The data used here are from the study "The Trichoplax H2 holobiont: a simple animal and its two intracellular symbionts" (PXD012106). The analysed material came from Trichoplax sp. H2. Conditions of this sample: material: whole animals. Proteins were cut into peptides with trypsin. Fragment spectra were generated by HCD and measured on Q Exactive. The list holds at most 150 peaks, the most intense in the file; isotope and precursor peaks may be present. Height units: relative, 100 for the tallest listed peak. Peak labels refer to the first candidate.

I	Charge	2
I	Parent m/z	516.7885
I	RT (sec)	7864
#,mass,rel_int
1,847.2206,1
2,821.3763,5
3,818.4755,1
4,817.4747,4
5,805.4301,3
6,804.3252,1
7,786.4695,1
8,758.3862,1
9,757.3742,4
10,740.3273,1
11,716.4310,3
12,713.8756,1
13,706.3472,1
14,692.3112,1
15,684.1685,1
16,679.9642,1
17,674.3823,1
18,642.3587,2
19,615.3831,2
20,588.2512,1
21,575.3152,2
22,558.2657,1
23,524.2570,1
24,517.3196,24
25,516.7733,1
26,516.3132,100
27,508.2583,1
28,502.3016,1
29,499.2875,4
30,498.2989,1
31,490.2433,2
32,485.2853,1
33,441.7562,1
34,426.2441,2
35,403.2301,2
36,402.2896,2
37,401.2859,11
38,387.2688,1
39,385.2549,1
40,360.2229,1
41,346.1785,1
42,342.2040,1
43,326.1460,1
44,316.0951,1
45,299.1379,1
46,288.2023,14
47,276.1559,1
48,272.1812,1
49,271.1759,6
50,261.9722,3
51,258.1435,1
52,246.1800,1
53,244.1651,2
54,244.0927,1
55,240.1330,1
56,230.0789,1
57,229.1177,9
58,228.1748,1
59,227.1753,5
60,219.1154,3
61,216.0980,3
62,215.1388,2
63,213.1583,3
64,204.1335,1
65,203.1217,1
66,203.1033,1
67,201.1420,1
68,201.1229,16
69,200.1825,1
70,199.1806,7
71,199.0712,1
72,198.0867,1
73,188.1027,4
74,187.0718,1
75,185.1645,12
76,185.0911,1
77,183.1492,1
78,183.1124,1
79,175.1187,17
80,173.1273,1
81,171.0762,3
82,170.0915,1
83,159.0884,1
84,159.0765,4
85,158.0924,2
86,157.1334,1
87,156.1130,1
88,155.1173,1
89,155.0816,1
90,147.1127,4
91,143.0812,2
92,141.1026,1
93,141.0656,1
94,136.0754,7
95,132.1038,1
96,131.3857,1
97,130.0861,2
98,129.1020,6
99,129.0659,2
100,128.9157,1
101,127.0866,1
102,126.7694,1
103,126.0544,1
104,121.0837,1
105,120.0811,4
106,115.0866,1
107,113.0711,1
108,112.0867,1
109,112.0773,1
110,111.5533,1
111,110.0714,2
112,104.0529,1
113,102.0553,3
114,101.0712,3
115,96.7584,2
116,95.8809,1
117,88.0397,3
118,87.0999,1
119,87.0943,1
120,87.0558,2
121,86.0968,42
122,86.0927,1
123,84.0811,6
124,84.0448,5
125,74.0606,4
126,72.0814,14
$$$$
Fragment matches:
- 175.1187: y1
- 288.2023: y2
- 403.2301: y3
- 615.3831: y5
- 716.4310: y6
- 817.4747: y7
- 216.0980: b2
- 158.0924: y1-NH3
- 271.1759: y2-NH3
- 498.2989: y4-H2O
- 499.2875: y4-NH3
- 198.0867: b2-H2O
- 199.0712: b2-NH3
- 299.1379: b3-H2O
- 87.0558: a1
- 188.1027: a2
- 342.2040: int LDL
- 72.0814: imm(V)
- 74.0606: imm(T)
- 86.0968: imm(L/I)
- 88.0397: imm(D)
- 112.0867: imm(R-NH3)
- 87.0999: imm(L/I) isotope
- 272.1812: y2-NH3 isotope
- 818.4755: y7 isotope
Match: NTTTVLDLR, probability 0.99
Mods: none
Precursor error: +1.3 ppm
Share of listed intensity explained: 30%
Protein: Acyl-coenzyme A oxidase (TRIADDRAFT_61073, B3S9Y8)
Order not shown by the fragments: N1-T2, V5-L6